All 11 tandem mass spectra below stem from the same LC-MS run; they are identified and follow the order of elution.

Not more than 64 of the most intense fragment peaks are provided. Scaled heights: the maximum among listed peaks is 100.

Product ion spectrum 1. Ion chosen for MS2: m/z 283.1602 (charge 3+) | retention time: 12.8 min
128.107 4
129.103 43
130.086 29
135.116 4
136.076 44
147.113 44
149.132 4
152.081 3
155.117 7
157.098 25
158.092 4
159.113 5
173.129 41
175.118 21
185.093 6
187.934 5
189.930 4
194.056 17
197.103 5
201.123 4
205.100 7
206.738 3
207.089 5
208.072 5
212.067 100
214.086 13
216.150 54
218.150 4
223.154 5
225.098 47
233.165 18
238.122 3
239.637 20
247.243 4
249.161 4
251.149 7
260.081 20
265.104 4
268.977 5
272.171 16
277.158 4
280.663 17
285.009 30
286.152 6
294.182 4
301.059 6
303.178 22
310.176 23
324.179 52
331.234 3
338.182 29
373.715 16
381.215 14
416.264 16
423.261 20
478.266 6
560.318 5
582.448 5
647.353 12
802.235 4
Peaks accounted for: y1 (147.11) | y2 (310.18) | y3 (423.26) | y4 (560.32) | y4++ (280.66) | y5 (647.35) | y5++ (324.18) | y6++ (373.72) | b2 (201.12) | y1-H2O (129.10) | y1-NH3 (130.09) | a2 (173.13) | prec-H2O+++ (277.16) | int. SHL (338.18) | imm(Y) (136.08)
Best candidate: TVSHLYK
Conf.: 0.99

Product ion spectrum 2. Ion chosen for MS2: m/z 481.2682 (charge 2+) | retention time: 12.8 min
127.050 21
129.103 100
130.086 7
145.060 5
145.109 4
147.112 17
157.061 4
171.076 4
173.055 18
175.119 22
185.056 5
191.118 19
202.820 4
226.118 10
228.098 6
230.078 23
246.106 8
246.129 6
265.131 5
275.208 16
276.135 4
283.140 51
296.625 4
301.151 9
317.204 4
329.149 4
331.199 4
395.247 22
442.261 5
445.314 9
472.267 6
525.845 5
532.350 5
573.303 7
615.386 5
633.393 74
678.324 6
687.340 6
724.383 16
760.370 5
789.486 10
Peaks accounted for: y1 (147.11) | y2 (275.21) | y4 (445.31) | y5 (532.35) | y6 (633.39) | y6++ (317.20) | y8 (789.49) | y8++ (395.25) | b2 (173.06) | b3 (230.08) | b4 (329.15) | b8 (687.34) | y1-H2O (129.10) | y1-NH3 (130.09) | y6-H2O (615.39) | a2 (145.06) | a4 (301.15) | prec-H2O++ (472.27)
Best candidate: GDGVTSGLKK
Conf.: 0.99

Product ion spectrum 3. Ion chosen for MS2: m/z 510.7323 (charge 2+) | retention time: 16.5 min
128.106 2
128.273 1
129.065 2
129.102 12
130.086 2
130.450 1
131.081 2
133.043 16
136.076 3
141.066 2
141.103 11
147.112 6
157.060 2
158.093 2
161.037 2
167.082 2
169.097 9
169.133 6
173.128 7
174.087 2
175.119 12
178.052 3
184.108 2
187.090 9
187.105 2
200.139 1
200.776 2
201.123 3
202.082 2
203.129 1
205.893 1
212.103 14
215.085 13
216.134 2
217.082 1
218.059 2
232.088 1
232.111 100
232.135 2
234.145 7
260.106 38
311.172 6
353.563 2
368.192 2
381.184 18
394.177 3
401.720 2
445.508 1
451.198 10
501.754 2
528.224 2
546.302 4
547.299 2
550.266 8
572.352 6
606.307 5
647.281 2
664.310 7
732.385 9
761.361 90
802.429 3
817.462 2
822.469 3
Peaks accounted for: y1 (147.11) | y2 (234.15) | y3 (394.18) | y4 (451.20) | y5 (550.27) | y6 (664.31) | y7 (761.36) | y7++ (381.18) | b2 (260.11) | y1-H2O (129.10) | y1-NH3 (130.09) | y2-H2O (216.13) | y6-NH3 (647.28) | a1 (133.04) | a2 (232.11) | int. PN-CO (184.11) | int. PN (212.10) | int. GC[+57.0215] (218.06) | int. VPN (311.17) | int. PNVG (368.19) | int. PNVGC[+57.0215] (528.22)
Best candidate: C[+57.0215]VPNVGC[+57.0215]SK
Conf.: 0.99

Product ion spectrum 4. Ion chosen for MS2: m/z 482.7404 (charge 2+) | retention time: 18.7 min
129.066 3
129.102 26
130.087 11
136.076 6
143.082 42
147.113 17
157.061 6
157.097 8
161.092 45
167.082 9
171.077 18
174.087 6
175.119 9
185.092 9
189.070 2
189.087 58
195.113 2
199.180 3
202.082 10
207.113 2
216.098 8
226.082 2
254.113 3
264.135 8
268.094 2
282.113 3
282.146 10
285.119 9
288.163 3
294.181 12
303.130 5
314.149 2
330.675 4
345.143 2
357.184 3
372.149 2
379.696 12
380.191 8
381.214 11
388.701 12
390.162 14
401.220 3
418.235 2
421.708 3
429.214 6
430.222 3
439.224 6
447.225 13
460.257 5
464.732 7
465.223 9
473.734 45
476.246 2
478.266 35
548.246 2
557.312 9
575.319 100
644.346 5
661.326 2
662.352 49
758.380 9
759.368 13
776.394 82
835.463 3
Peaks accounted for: y1 (147.11) | y2 (294.18) | y3 (381.21) | y4 (478.27) | y5 (575.32) | y5++ (288.16) | y6 (662.35) | y7 (776.39) | y7++ (388.70) | y8++ (439.22) | b2 (189.09) | b3 (303.13) | b4 (390.16) | y1-H2O (129.10) | y1-NH3 (130.09) | y4-H2O (460.26) | y5-H2O (557.31) | y6-H2O (644.35) | y7-H2O (758.38) | y7-NH3 (759.37) | y7-H2O++ (379.70) | y7-NH3++ (380.19) | y8-H2O++ (430.22) | b2-H2O (171.08) | b3-H2O (285.12) | b4-H2O (372.15) | a2 (161.09) | prec-H2O++ (473.73) | int. SP-CO (157.10) | int. SP-H2O (167.08) | int. NS-CO (174.09) | int. SP (185.09) | int. PP (195.11) | int. NS (202.08) | int. TN (216.10) | int. SPP-H2O (264.14) | int. SPP (282.15) | int. PPSF (429.21)
Best candidate: STNSPPSFK
Conf.: 0.99

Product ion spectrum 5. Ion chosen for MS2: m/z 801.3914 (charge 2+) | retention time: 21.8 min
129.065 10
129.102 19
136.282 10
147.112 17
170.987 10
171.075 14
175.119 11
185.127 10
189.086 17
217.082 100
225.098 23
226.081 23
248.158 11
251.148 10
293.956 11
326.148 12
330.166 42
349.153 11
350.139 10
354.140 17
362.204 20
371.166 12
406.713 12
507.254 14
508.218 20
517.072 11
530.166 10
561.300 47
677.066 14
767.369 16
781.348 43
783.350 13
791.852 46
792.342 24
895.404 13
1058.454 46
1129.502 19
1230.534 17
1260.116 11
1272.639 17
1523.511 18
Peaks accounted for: y1 (147.11) | y2 (248.16) | y3 (362.20) | y5 (561.30) | b2 (217.08) | b3 (330.17) | y1-H2O (129.10) | a2 (189.09)
Best candidate: TDIADTSSHLAQNTK
Conf.: 0.90

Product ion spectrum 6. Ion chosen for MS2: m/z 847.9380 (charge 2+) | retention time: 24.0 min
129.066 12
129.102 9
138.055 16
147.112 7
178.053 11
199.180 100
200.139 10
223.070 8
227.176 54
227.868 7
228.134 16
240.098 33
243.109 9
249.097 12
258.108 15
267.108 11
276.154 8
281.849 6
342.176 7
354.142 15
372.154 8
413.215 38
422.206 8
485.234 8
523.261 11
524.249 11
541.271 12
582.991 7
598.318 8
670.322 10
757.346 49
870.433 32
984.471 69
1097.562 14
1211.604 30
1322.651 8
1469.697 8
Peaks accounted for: y1 (147.11) | y2 (276.15) | y3 (413.22) | y4 (541.27) | y5 (670.32) | y6 (757.35) | y7 (870.43) | y8 (984.47) | y9 (1097.56) | y10 (1211.60) | b2 (227.18) | b5 (598.32) | y1-H2O (129.10) | y4-H2O (523.26) | y4-NH3 (524.25) | y11-NH3 (1322.65) | a2 (199.18) | int. NI-CO (200.14) | int. NI (228.13) | int. EQ-H2O (240.10) | int. QN (243.11) | int. HE-H2O (249.10) | int. EQ (258.11) | int. HE (267.11) | int. NIN (342.18) | int. EQN-H2O (354.14) | int. EQN (372.15) | int. IEQN (485.23)
Best candidate: IIEQNINLSEQHEK
Conf.: 0.99

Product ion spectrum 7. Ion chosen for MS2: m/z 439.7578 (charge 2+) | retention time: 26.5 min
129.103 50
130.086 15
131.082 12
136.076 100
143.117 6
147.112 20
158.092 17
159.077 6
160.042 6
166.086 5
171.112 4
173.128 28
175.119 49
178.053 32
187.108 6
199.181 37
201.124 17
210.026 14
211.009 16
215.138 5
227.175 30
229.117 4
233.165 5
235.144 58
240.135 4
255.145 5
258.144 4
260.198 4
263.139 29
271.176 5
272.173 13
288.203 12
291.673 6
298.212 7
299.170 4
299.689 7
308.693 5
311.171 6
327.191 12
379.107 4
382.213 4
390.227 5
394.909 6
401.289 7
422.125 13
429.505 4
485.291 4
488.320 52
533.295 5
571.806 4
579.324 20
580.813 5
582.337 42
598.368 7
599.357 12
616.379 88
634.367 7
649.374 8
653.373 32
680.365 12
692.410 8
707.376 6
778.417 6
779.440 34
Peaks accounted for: y1 (175.12) | y2 (288.20) | y3 (401.29) | y4 (488.32) | y5 (616.38) | y5++ (308.69) | y6 (779.44) | y6++ (390.23) | b2 (263.14) | y1-NH3 (158.09) | y2-NH3 (271.18) | y5-H2O (598.37) | y5-NH3 (599.36) | y5-H2O++ (299.69) | a2 (235.14) | int. SL-CO (173.13) | int. LL-CO (199.18) | int. SL (201.12) | int. LL (227.18) | imm(Y) (136.08)
Best candidate: VYQSLLR
Conf.: 0.99

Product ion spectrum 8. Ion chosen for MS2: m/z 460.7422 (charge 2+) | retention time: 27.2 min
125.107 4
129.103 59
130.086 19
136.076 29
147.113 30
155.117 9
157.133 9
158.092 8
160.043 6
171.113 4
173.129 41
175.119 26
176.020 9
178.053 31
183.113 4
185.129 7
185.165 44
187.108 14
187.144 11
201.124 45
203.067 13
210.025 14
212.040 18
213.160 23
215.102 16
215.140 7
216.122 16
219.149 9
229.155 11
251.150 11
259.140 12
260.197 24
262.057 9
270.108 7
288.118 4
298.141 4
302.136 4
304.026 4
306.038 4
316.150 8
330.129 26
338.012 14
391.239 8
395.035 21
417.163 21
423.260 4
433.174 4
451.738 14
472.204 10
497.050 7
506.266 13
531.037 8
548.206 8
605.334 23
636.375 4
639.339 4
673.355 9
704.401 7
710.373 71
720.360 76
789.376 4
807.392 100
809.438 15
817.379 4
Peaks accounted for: y1 (147.11) | y2 (260.20) | y3 (391.24) | y4 (506.27) | y5 (605.33) | y6 (720.36) | y7 (807.39) | b2 (201.12) | b3 (316.15) | y1-H2O (129.10) | y1-NH3 (130.09) | y7-H2O (789.38) | b2-H2O (183.11) | b3-H2O (298.14) | a2 (173.13) | prec-H2O++ (451.74) | int. SDV (302.14) | int. DVD (330.13) | int. SDVD (417.16)
Best candidate: LSDVDMIK
Conf.: 0.99

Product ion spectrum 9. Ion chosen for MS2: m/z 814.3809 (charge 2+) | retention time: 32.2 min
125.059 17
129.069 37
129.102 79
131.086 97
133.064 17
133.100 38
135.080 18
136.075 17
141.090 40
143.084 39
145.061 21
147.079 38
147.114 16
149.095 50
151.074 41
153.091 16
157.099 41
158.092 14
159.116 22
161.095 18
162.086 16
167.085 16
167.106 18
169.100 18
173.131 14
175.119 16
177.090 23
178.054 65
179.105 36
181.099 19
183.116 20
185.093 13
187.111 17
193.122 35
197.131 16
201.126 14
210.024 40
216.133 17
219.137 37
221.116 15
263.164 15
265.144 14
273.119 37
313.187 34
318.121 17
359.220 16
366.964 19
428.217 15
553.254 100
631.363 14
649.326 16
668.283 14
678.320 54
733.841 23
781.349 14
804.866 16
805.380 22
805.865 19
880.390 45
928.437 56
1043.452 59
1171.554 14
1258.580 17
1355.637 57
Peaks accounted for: y1 (175.12) | y4 (553.25) | y5 (668.28) | y7 (928.44) | y8 (1043.45) | y9 (1171.55) | y10 (1258.58) | y11 (1355.64) | y11++ (678.32) | b2 (145.06) | b3 (273.12) | y1-NH3 (158.09) | y2-NH3 (318.12) | y12-NH3++ (733.84) | prec-H2O++ (805.38) | prec-NH3++ (805.87) | int. PSK (313.19)
Best candidate: SGQPSKDFIDFAC[+57.0215]R
Conf.: 0.99

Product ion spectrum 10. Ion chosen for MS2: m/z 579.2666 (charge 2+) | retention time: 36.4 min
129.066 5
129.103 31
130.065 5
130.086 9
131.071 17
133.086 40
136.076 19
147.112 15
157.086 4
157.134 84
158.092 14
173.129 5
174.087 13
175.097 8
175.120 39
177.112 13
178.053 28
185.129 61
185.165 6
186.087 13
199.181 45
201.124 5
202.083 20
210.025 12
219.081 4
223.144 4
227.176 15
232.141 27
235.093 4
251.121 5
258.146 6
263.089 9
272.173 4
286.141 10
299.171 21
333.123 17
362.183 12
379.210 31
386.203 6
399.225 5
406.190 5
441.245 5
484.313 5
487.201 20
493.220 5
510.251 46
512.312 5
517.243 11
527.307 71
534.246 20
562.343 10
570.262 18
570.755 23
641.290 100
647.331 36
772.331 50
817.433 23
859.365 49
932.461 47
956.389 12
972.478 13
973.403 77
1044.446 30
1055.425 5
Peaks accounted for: y1 (175.12) | y2 (232.14) | y3 (379.21) | y4 (510.25) | y5 (641.29) | y6 (772.33) | y7 (859.37) | y8 (973.40) | y8++ (487.20) | y9 (1044.45) | b2 (185.13) | b3 (299.17) | b4 (386.20) | b5 (517.24) | y1-NH3 (158.09) | y3-NH3 (362.18) | y4-NH3 (493.22) | y8-NH3 (956.39) | a2 (157.13) | prec-H2O++ (570.26) | prec-NH3++ (570.76) | int. NS-CO (174.09) | int. AN (186.09) | int. NS (202.08) | int. SM (219.08) | int. MM-CO (235.09) | int. MM (263.09) | int. NSM (333.12)
Best candidate: LANSMMMFGR
Conf.: 0.99

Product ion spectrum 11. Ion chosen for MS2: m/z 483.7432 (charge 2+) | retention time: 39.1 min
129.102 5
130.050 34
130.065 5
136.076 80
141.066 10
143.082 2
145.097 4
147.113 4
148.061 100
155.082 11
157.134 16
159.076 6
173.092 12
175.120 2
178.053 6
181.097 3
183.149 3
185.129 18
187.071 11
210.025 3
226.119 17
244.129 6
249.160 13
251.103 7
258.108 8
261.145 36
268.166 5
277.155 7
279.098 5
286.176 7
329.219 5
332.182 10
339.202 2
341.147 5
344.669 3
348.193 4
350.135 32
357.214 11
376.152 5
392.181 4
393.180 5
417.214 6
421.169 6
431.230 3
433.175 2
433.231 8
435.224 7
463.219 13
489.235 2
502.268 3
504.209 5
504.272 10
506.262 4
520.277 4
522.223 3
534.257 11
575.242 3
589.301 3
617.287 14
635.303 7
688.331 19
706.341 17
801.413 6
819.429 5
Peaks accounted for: y1 (148.06) | y2 (261.15) | y3 (332.18) | y4 (433.23) | y5 (504.27) | b2 (187.07) | b3 (350.14) | b4 (463.22) | b5 (534.26) | b6 (635.30) | b7 (706.34) | b8 (819.43) | y1-H2O (130.05) | b7-H2O (688.33) | b8-H2O (801.41) | a2 (159.08) | a4 (435.22) | a5 (506.26) | int. AT-CO (145.10) | int. AT-H2O (155.08) | int. IA-CO (157.13) | int. AT (173.09) | int. IA (185.13) | int. ATA-H2O (226.12) | int. ATA (244.13) | int. YI-CO (249.16) | int. DY-CO (251.10) | int. IAT-H2O (268.17) | int. YI (277.16) | int. DY (279.10) | int. IAT (286.18) | int. YIA (348.19) | int. IATA (357.21) | int. DYI (392.18) | imm(Y) (136.08)
Best candidate: ADYIATALE
Conf.: 0.99

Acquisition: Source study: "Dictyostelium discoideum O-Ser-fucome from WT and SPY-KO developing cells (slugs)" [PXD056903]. Sample organism: Dictyostelium discoideum. Sample conditions: strain: AX3; genotype: wild type; treatment: immunoprecipitation with anti-O-Ser-fucose antibody; extract: anti-FOS immunoprecipitate. The proteins underwent trypsin digestion. Acquired on Q Exactive Plus with HCD.